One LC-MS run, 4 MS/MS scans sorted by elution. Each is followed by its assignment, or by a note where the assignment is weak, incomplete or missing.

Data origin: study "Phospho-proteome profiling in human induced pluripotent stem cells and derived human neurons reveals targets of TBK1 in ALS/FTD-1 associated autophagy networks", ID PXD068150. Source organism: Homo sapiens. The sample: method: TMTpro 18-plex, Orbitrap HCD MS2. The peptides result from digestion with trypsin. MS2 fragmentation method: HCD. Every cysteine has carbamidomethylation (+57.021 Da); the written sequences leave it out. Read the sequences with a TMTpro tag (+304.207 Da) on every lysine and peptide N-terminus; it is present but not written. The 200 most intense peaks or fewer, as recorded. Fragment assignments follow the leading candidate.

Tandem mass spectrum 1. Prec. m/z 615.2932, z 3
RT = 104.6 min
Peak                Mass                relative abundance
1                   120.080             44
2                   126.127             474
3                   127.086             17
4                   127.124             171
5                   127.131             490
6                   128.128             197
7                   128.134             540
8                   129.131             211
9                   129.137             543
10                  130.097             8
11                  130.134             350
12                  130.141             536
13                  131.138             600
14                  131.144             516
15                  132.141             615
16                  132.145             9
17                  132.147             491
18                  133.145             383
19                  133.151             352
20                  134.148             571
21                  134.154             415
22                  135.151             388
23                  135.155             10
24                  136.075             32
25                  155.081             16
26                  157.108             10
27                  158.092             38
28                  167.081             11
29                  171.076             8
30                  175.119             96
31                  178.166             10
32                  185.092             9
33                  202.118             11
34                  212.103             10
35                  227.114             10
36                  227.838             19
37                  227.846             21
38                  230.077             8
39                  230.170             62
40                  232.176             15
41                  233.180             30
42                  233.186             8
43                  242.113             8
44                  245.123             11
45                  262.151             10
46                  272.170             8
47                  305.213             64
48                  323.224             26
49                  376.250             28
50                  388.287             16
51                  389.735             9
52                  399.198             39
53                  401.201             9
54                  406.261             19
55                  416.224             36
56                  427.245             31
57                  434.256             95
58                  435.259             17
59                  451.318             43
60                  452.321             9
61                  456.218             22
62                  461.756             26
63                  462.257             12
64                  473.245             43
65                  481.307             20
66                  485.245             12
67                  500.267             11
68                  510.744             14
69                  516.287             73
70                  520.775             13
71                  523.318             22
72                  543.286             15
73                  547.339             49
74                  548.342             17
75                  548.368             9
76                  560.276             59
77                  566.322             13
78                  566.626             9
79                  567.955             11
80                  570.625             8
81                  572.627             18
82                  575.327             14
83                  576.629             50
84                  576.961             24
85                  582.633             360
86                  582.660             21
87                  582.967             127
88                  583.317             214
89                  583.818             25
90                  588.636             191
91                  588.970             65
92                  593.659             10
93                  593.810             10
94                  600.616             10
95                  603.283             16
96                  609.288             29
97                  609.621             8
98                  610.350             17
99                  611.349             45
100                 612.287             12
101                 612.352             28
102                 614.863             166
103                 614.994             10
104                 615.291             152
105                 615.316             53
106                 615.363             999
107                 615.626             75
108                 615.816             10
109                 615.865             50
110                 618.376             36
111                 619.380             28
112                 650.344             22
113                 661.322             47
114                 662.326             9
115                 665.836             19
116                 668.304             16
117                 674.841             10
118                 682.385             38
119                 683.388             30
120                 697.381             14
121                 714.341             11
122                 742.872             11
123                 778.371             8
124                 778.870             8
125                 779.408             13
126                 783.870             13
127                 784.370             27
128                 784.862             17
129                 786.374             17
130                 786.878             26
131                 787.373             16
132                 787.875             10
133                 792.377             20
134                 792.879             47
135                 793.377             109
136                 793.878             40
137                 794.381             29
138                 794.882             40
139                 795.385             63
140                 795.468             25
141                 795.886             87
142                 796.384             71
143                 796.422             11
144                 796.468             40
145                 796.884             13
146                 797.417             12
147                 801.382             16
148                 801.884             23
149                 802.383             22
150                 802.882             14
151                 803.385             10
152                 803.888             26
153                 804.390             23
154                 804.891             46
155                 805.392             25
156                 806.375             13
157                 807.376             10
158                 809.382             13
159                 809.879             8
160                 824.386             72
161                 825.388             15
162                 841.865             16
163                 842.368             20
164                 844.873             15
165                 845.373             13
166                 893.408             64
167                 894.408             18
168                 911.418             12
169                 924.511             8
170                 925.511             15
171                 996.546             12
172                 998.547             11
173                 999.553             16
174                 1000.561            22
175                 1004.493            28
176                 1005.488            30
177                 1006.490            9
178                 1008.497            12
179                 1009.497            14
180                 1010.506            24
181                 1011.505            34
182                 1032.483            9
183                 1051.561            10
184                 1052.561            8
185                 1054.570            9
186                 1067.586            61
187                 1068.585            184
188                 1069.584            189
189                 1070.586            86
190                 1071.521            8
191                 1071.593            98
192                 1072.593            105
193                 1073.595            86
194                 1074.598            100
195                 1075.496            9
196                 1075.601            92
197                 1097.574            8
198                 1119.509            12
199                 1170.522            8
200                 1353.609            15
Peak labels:
120.08 → imm. F
126.13 → tag reporter
127.12 → tag reporter
127.13 → tag reporter
128.13 → tag reporter
128.13 → tag reporter
129.13 → tag reporter
129.14 → tag reporter
130.13 → tag reporter
130.14 → tag reporter
131.14 → tag reporter
131.14 → tag reporter
132.14 → tag reporter
132.15 → tag reporter
132.15 → tag reporter
133.15 → tag reporter
133.15 → tag reporter
134.15 → tag reporter
134.15 → tag reporter
135.15 → tag reporter
135.16 → tag reporter
136.08 → imm. Y
157.11 → y1-H2O
158.09 → y1-NH3
175.12 → y1
212.10 → int. GPG
242.11 → int. SGP
245.12 → y2-NH3
262.15 → y2
305.21 → tag ion
376.25 → b1
399.20 → y4-NH3
416.22 → y4
427.25 → b5^2
456.22 → y5-NH3
461.76 → b6-H3PO4^2
462.26 → b6-H3PO4^2 iso1
473.25 → y5
510.74 → b6^2
523.32 → b2
543.29 → b7-H3PO4^2
560.28 → y6
582.63 → precursor-H3PO4^3
582.97 → precursor-H3PO4^3 iso1
593.81 → b8-H3PO4^2
609.29 → precursor-H2O^3
609.62 → precursor-H2O^3 iso1
610.35 → b3
612.29 → y12-H3PO4^2
615.29 → precursor^3
615.63 → precursor^3 iso1
661.32 → y7
662.33 → y7 iso1
665.84 → b10-H3PO4^2
697.38 → b4
742.87 → b12-H3PO4^2
806.38 → y8-H2O
807.38 → y8-H2O iso1
824.39 → y8
825.39 → y8 iso1
893.41 → y9-H3PO4
894.41 → y9-H3PO4 iso1
1353.61 → b9-H2O
Putative IDs:
  AFSSRS[Phospho]YTSGPGSR	99%
Mods: phosphorylation on S6
From protein: Keratin, type II cytoskeletal 8 (KRT8, P05787)

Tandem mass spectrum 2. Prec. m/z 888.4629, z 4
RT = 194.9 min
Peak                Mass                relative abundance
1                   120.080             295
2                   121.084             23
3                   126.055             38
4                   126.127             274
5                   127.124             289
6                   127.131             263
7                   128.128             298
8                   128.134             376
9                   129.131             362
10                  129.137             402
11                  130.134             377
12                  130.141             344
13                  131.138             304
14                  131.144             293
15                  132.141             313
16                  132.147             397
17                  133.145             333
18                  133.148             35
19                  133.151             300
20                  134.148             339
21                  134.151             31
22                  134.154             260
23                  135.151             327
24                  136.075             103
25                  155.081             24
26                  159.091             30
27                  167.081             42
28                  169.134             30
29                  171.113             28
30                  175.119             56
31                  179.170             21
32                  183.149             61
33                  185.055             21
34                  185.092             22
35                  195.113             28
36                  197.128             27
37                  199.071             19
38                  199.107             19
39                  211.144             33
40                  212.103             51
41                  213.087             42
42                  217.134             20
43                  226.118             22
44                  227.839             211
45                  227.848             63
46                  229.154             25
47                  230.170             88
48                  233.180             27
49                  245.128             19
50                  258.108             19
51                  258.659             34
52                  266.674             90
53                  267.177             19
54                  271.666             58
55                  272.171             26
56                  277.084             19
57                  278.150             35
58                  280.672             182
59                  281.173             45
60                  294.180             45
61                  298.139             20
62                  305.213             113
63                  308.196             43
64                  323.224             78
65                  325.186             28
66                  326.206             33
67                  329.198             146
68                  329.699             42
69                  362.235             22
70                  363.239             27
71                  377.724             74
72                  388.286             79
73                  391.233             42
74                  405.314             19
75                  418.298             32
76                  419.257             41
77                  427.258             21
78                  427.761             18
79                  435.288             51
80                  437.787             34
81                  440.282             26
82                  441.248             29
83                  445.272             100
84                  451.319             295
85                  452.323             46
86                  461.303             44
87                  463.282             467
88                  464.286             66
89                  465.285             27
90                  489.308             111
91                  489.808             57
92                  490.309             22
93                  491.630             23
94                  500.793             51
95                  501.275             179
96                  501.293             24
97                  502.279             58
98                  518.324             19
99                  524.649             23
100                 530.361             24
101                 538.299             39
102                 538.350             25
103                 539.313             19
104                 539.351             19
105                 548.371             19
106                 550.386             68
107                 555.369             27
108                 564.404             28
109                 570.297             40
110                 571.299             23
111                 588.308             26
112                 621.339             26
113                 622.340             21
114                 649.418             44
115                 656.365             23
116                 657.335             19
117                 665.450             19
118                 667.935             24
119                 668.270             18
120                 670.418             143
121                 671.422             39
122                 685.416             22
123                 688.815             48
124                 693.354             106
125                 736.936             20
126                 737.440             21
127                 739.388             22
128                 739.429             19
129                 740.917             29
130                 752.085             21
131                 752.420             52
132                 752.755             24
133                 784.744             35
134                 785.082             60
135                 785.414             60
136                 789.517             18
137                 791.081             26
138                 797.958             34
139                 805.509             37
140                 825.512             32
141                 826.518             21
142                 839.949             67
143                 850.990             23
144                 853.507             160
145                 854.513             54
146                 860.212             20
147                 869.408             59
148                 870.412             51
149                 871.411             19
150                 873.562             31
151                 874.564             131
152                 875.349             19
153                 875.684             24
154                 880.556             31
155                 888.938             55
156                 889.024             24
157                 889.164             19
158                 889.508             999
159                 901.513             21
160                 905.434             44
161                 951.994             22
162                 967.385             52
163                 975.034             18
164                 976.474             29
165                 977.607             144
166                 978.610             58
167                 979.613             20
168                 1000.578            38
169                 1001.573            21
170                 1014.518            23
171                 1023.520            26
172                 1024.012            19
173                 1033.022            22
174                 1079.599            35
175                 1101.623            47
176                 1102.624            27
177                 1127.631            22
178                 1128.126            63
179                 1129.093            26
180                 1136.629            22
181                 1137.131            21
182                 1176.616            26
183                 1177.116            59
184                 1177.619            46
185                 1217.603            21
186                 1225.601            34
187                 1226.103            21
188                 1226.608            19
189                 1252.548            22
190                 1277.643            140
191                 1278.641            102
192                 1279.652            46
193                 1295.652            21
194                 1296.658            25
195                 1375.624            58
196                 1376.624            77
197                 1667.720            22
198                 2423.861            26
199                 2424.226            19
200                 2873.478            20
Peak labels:
120.08 → imm. F
121.08 → imm. F iso1
126.13 → tag reporter
127.12 → tag reporter
127.13 → tag reporter
128.13 → tag reporter
128.13 → tag reporter
129.13 → tag reporter
129.14 → tag reporter
130.13 → tag reporter
130.14 → tag reporter
131.14 → tag reporter
131.14 → tag reporter
132.14 → tag reporter
132.15 → tag reporter
133.15 → tag reporter
133.15 → tag reporter
133.15 → tag reporter
134.15 → tag reporter
134.15 → tag reporter
134.15 → tag reporter
135.15 → tag reporter
175.12 → y1
294.18 → int. PPV
305.21 → tag ion
308.20 → int. PPL
362.24 → b1
391.23 → int. PPPV
435.29 → a2
441.25 → int. PPVF
445.27 → b2-H2O
463.28 → b2
464.29 → b2 iso1
465.29 → b2 iso2
501.28 → y4
502.28 → y4 iso1
538.30 → int. PPPVF
570.30 → y5-H3PO4
571.30 → y5-H3PO4 iso1
825.51 → a6
826.52 → a6 iso1
853.51 → b6
854.51 → b6 iso1
869.41 → y8-H3PO4
870.41 → y8-H3PO4 iso1
871.41 → y8-H3PO4 iso2
967.39 → y8
1000.58 → b7
1001.57 → b7 iso1
1079.60 → b15-H2O^2
1101.62 → b8
1102.62 → b8 iso1
1128.13 → b16-H2O^2
1176.62 → y19-H3PO4^2
1177.12 → y19-H3PO4^2 iso1
1177.62 → y19-H3PO4^2 iso2
1225.60 → y19^2
1226.10 → y19^2 iso1
1226.61 → y19^2 iso2
1277.64 → y12-H3PO4
1278.64 → y12-H3PO4 iso1
1279.65 → y12-H3PO4 iso2
1375.62 → y12
1376.62 → y12 iso1
Putative IDs:
  GTPPPVFTPPLPKGT[Phospho]PPLTPSDS[Phospho]PQTR	40%
  GTPPPVFTPPLPKGT[Phospho]PPLTPS[Phospho]DSPQTR	40%
Same sequence; the site is what is uncertain.
From protein: Zinc finger CCHC domain-containing protein 8 (ZCCHC8, Q6NZY4)

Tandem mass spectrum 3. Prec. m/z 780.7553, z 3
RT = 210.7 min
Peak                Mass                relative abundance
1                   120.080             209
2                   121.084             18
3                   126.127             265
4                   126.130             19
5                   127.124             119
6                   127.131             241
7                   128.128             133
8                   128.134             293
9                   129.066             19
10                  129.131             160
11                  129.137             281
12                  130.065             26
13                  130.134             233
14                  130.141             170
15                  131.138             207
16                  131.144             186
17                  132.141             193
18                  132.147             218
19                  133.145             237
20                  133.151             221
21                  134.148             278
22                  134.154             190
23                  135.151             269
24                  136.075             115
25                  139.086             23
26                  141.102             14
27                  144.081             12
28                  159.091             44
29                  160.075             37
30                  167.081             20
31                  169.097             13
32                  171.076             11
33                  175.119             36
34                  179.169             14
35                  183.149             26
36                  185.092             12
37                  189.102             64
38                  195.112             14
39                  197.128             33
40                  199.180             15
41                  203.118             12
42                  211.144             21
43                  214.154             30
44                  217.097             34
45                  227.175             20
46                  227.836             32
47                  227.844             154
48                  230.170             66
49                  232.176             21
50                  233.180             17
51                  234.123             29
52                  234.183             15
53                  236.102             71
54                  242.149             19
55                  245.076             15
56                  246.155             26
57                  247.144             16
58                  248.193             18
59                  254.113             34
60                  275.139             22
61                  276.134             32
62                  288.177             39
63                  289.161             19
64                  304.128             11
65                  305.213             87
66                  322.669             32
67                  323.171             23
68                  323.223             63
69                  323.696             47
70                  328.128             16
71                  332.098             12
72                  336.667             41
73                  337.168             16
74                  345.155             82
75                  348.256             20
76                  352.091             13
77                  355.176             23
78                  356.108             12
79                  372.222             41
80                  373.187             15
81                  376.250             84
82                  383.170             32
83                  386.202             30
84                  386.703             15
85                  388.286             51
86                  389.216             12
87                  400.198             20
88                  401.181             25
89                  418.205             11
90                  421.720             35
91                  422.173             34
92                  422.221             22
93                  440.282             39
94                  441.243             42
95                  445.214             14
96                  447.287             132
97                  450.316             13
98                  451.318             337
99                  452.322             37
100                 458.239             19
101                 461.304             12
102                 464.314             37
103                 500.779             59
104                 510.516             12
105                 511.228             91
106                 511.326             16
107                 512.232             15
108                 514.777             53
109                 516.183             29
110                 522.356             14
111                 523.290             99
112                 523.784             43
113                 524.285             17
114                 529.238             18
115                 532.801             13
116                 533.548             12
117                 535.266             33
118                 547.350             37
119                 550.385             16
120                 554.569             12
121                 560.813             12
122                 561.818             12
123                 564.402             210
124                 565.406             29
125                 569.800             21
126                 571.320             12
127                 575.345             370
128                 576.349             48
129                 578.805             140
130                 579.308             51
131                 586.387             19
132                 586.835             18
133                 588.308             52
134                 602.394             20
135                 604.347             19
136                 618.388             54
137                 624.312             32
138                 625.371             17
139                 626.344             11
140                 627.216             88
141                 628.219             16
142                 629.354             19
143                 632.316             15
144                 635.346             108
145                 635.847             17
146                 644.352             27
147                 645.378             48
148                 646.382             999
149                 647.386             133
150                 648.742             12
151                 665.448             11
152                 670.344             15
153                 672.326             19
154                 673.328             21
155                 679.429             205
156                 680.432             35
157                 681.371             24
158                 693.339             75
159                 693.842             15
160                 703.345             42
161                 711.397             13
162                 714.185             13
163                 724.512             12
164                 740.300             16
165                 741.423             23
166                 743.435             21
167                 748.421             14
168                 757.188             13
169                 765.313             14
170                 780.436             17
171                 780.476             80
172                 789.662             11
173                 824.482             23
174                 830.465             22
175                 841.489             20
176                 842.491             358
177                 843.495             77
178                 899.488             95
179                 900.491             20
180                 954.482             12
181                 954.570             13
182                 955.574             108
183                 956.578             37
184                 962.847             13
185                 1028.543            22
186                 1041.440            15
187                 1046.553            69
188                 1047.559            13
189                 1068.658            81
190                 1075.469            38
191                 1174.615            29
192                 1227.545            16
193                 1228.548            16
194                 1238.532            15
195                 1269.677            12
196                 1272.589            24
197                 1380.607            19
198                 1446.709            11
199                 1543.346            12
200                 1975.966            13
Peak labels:
120.08 → imm. F
121.08 → imm. F iso1
126.13 → tag reporter
126.13 → tag reporter
127.12 → tag reporter
127.13 → tag reporter
128.13 → tag reporter
128.13 → tag reporter
129.13 → tag reporter
129.14 → tag reporter
130.13 → tag reporter
130.14 → tag reporter
131.14 → tag reporter
131.14 → tag reporter
132.14 → tag reporter
132.15 → tag reporter
133.15 → tag reporter
133.15 → tag reporter
134.15 → tag reporter
134.15 → tag reporter
135.15 → tag reporter
136.08 → imm. Y
141.10 → int. AP-CO
167.08 → int. PS-H2O
169.10 → int. AP
185.09 → int. PS
199.18 → int. LL-CO
214.15 → int. QL-CO
227.18 → int. LL
242.15 → int. QL
276.13 → int. FQ
305.21 → tag ion
348.26 → a1
352.09 → int. PSS[Phospho]
376.25 → b1
389.22 → int. FQL
447.29 → b2
451.32 → y1
452.32 → y1 iso1
547.35 → a3
564.40 → y2
565.41 → y2 iso1
575.35 → b3
576.35 → b3 iso1
618.39 → a4
627.22 → int. PSS[Phospho]FQ
628.22 → int. PSS[Phospho]FQ iso1
629.35 → b4-NH3
646.38 → b4
647.39 → b4 iso1
679.43 → y3
680.43 → y3 iso1
740.30 → int. PSS[Phospho]FQL
743.44 → b5
824.48 → y4-H2O
830.47 → b6
842.49 → y4
843.50 → y4 iso1
899.49 → b7-H3PO4
900.49 → b7-H3PO4 iso1
955.57 → y5
956.58 → y5 iso1
1046.55 → b8-H3PO4
1047.56 → b8-H3PO4 iso1
1068.66 → y6
1174.62 → b9-H3PO4
1272.59 → b9
Putative IDs:
  AAQAPSS[Phospho]FQLLYDLK	95%
Mods: phosphorylation on S7
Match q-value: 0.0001
From protein: C-1-tetrahydrofolate synthase, cytoplasmic (MTHFD1, P11586)

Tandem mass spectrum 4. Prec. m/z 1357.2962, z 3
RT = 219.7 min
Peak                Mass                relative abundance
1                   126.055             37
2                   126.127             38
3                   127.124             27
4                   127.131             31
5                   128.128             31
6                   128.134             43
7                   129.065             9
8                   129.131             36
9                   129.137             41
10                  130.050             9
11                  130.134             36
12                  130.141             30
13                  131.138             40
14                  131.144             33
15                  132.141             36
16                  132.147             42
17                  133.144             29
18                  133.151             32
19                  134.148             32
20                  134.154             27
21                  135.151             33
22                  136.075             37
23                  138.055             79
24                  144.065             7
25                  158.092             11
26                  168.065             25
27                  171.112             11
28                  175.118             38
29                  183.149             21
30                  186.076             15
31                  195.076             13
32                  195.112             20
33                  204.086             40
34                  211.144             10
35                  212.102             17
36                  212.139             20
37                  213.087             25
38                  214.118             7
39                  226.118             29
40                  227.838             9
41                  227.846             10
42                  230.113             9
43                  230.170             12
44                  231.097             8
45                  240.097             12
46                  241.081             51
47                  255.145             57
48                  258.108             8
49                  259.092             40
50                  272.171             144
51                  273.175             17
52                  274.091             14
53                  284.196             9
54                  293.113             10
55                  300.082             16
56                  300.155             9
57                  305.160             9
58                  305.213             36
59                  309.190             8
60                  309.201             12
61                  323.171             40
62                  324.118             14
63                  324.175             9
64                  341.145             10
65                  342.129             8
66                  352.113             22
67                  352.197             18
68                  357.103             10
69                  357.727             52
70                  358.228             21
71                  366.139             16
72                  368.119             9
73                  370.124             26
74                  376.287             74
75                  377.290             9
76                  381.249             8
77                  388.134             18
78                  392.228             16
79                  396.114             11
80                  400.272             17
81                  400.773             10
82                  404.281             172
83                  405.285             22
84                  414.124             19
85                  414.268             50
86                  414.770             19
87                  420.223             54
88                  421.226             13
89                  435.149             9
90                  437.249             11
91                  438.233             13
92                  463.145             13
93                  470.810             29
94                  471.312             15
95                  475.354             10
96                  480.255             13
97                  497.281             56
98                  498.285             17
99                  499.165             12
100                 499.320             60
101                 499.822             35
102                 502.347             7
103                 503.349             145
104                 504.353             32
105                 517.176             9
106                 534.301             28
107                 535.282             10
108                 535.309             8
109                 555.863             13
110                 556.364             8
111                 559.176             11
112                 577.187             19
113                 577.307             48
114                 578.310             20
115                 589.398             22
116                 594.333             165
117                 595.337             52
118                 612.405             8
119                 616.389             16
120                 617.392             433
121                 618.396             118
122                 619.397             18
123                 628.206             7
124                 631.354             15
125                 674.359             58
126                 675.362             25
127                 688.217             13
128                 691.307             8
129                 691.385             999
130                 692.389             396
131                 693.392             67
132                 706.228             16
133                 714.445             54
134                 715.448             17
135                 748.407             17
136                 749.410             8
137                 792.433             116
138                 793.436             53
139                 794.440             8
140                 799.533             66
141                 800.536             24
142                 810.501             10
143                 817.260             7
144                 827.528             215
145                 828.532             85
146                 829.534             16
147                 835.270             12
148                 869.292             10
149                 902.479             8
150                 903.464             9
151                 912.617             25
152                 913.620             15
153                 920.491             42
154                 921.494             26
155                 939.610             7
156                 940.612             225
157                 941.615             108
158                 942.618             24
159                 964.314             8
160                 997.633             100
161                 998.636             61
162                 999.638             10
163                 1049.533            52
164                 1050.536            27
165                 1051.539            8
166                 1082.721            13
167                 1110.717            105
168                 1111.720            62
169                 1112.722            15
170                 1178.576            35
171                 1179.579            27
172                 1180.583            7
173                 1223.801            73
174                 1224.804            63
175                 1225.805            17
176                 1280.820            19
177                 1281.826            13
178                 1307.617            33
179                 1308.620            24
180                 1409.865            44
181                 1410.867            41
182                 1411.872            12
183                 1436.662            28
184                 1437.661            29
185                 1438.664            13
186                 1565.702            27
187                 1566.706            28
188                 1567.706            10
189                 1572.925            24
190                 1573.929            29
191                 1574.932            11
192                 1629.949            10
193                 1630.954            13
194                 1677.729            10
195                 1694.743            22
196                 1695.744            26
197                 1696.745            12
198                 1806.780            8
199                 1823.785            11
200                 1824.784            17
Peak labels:
126.13 → tag reporter
127.12 → tag reporter
127.13 → tag reporter
128.13 → tag reporter
128.13 → tag reporter
129.13 → tag reporter
129.14 → tag reporter
130.13 → tag reporter
130.14 → tag reporter
131.14 → tag reporter
131.14 → tag reporter
132.14 → tag reporter
132.15 → tag reporter
133.14 → tag reporter
133.15 → tag reporter
134.15 → tag reporter
134.15 → tag reporter
135.15 → tag reporter
136.08 → imm. Y
158.09 → y1-NH3
171.11 → int. IG
175.12 → y1
183.15 → int. PL-CO
195.11 → int. PP
211.14 → int. PL
212.10 → int. NP
214.12 → int. VN
226.12 → int. PQ
230.11 → int. QT
231.10 → int. EE-CO
240.10 → int. EQ-H2O
241.08 → int. EE-H2O
255.15 → y2-NH3
258.11 → int. EQ
259.09 → int. EE
272.17 → y2
273.18 → y2 iso1
284.20 → int. LIG
293.11 → int. EY
300.16 → int. LGE
305.21 → tag ion
323.17 → int. PPQ
324.18 → int. PPQ iso1
370.12 → int. EEE-H2O
376.29 → a1
377.29 → a1 iso1
381.25 → int. PLIG
388.13 → int. EEE
404.28 → b1
405.29 → b1 iso1
420.22 → int. PPPQ
421.23 → int. PPPQ iso1
475.35 → a2
480.26 → y4-NH3
497.28 → y4
498.29 → y4 iso1
503.35 → b2
504.35 → b2 iso1
517.18 → int. EEEE
577.31 → y5-NH3
578.31 → y5-NH3 iso1
589.40 → a3
594.33 → y5
595.34 → y5 iso1
617.39 → b3
618.40 → b3 iso1
619.40 → b3 iso2
674.36 → y6-NH3
675.36 → y6-NH3 iso1
691.39 → y6
692.39 → y6 iso1
693.39 → y6 iso2
714.45 → b4
715.45 → b4 iso1
792.43 → y7
793.44 → y7 iso1
794.44 → y7 iso2
799.53 → a5
800.54 → a5 iso1
810.50 → b5-NH3
827.53 → b5
828.53 → b5 iso1
829.53 → b5 iso2
902.48 → y8-H2O
903.46 → y8-NH3
912.62 → a6
913.62 → a6 iso1
920.49 → y8
921.49 → y8 iso1
940.61 → b6
941.62 → b6 iso1
942.62 → b6 iso2
997.63 → b7
998.64 → b7 iso1
999.64 → b7 iso2
1049.53 → y9
1050.54 → y9 iso1
1051.54 → y9 iso2
1082.72 → a8
1110.72 → b8
1111.72 → b8 iso1
1112.72 → b8 iso2
1178.58 → y10
1179.58 → y10 iso1
1180.58 → y10 iso2
1223.80 → b9
1224.80 → b9 iso1
1225.81 → b9 iso2
1280.82 → b10
1281.83 → b10 iso1
1307.62 → y11
1308.62 → y11 iso1
1409.87 → b11
1410.87 → b11 iso1
1411.87 → b11 iso2
1436.66 → y12
1437.66 → y12 iso1
1438.66 → y12 iso2
1565.70 → y13
1566.71 → y13 iso1
1567.71 → y13 iso2
1572.93 → b12
1573.93 → b12 iso1
1574.93 → b12 iso2
1629.95 → b13
1630.95 → b13 iso1
1677.73 → y14-NH3
1694.74 → y14
1695.74 → y14 iso1
1696.75 → y14 iso2
1823.79 → y15
1824.78 → y32-H2O^2
Putative IDs:
  VVNPLIGLLGEYGGDS[Phospho]DYEEEEEEEQTPPPQPR	70%
  VVNPLIGLLGEYGGDSDY[Phospho]EEEEEEEQTPPPQPR	20%
Same sequence; the site is what is uncertain.
From protein: RNA-binding protein 6 (RBM6, P78332)